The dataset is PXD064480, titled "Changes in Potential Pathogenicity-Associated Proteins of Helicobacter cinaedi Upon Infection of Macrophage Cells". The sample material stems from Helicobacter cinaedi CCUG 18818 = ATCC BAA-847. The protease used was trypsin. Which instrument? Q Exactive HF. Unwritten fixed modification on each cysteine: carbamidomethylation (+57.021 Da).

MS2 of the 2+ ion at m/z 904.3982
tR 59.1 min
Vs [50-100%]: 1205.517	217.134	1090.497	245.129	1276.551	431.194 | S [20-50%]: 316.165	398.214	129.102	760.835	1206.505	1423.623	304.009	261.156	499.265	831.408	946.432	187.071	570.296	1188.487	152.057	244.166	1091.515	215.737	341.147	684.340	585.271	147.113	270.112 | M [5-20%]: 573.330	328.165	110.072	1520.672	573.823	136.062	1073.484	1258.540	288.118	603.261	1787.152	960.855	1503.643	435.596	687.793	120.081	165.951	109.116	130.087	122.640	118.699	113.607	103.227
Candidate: ADTPFAN[Deamidated]GSDFNATHNK (prob. 99%)
Molecular formula: C77H110N22O29 | Precursor mass error: +0.5 ppm | Intensity explained: 73% | Bond coverage: 14 of 16 | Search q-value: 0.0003 | Protein match: 5'-nucleotidase SurE (surE, A0AAI8MLN5) | Location: 220-236 | Residues whose order the peaks leave open: A1-D2, G8-S9
Assignments:
| m/z | ion |
|---|---|
| 110.072 | H immonium |
| 120.081 | F immonium |
| 129.102 | y1-H2O |
| 130.087 | y1-NH3 |
| 147.113 | y1 |
| 187.071 | b2 |
| 217.134 | internal-PF-CO |
| 245.129 | internal-PF |
| 261.156 | y2 |
| 288.118 | b3 |
| 316.165 | internal-PFA |
| 398.214 | y3 |
| 431.194 | internal-PFAN[Deamidated] |
| 499.265 | y4 |
| 570.296 | y5 |
| 585.271 | b6-H2O |
| 603.261 | y11++ |
| 684.340 | y6 |
| 760.835 | y14++ |
| 831.408 | y7 |
| 946.432 | y8 |
| 1090.497 | y10 |
| 1188.487 | y11-NH3 |
| 1205.517 | y11 |
| 1258.540 | y12-H2O |
| 1276.551 | y12 |
| 1423.623 | y13 |
| 1503.643 | y14-NH3 |
| 1520.672 | y14 |